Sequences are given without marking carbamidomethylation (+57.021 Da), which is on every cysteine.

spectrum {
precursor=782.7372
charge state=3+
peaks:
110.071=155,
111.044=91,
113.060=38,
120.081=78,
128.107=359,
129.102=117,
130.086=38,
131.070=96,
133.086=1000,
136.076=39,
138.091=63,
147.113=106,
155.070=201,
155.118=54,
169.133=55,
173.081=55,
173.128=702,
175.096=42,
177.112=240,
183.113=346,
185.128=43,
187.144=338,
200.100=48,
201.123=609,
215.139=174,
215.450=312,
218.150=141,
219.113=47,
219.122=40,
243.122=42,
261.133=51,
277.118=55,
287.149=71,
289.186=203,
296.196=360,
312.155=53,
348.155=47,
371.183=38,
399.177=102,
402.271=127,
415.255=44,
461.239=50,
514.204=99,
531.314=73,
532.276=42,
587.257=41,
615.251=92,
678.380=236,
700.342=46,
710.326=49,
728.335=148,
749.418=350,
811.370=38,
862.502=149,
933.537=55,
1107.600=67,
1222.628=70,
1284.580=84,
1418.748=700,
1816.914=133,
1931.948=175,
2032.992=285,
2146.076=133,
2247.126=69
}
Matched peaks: 147.113 -> y1 +K, 218.150 -> y2 +A, 289.186 -> y3 +A, 402.271 -> y4 +I, 531.314 -> y5 +E, 678.380 -> y6 +F, 749.418 -> y7 +A, 862.502 -> y8 +I, 933.537 -> y9 +A, 1107.600 -> y11 +SS, 1222.628 -> y12 +D, 1418.748 -> y14 +PV, 1816.914 -> y18, 1931.948 -> y19 +D, 2032.992 -> y20 +T, 2146.076 -> y21 +L, 2247.126 -> y22 +T, 201.123 -> b2 +VT, 415.255 -> b4 +LT, 129.102 -> y1-H2O, 130.086 -> y1-NH3, 183.113 -> b2-H2O, 296.196 -> b3-H2O, 173.128 -> a2, 185.128 -> internal-AI, 187.144 -> internal-TL-CO, 215.139 -> internal-TL, 219.113 -> internal-AF, 277.118 -> internal-FE, 312.155 -> internal-PVD, 348.155 -> internal-AFE, 399.177 -> internal-GGFH, 461.239 -> internal-IAFE, 110.071 -> imm. H, 120.081 -> imm. F
Best match: VTLTDGGFHPVDSSAIAFEIAAK
Estimated confidence: very high
Mods: none | Formula: C106H164N26O34 | Precursor mass error: -0.2 ppm | Matched intensity: 64% | Backbone bonds with an ion: 17 of 22 | Protein match: Elongation factor G 1 (fusA, P28371) | Protein positions: 562-584 | Protein's organism: Synechocystis sp.

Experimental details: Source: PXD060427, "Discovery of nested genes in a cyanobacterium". The sample is from Synechocystis sp. PCC 6803. The sample: strain: PCC 6803 wild type; material: cells; genotype: wild type carrying rhamnose-inducible FLAG-tagged protein plasmid; medium: CD medium, high-density cultivation; time: 24 h after rhamnose induction; extract: anti-FLAG co-immunoprecipitation eluate. Protease for the digest: trypsin. Recorded on Q Exactive HF. Peaks come from MaxQuant's processed lists, in which most multiply charged fragments are given as 1+.